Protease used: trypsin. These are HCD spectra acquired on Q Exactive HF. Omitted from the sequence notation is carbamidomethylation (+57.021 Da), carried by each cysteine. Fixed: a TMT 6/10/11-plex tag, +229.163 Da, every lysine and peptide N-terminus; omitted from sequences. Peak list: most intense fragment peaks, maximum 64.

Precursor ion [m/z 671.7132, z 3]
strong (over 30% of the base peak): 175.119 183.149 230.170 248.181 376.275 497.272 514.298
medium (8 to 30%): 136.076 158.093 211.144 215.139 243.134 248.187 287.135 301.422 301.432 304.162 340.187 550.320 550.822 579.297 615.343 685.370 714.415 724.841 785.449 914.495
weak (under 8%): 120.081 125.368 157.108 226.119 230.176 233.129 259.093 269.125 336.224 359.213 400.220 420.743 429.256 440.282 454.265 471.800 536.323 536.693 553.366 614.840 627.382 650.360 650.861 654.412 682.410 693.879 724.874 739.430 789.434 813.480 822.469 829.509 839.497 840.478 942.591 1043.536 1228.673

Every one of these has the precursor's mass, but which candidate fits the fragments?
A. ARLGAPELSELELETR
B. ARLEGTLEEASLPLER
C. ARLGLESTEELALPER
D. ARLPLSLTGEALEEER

B, ARLEGTLEEASLPLER.

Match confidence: 99%
Matched peaks: {"175.119": "y1", "230.170": "cleaved tag", "514.298": "y4", "183.149": "internal-LP-CO", "497.272": "y4-NH3", "785.449": "y7", "340.187": "internal-PLE", "211.144": "internal-LP", "714.415": "y6", "287.135": "y2-NH3", "550.822": "b8++ isotope", "914.495": "y8", "550.320": "b8++", "243.134": "internal-LE", "304.162": "y2", "158.093": "y1-NH3", "215.139": "internal-TL", "1043.536": "y9", "840.478": "b6-NH3", "553.366": "b3-NH3", "739.430": "b5-NH3", "650.861": "b10++ isotope", "627.382": "y5", "440.282": "b2-NH3", "614.840": "b9++", "429.256": "b6++", "682.410": "b4-NH3", "693.879": "b11++", "650.360": "b10++", "1228.673": "b9", "839.497": "b6-H2O", "420.743": "b6-NH3++", "400.220": "y3-NH3", "157.108": "y1-H2O", "259.093": "internal-EE"}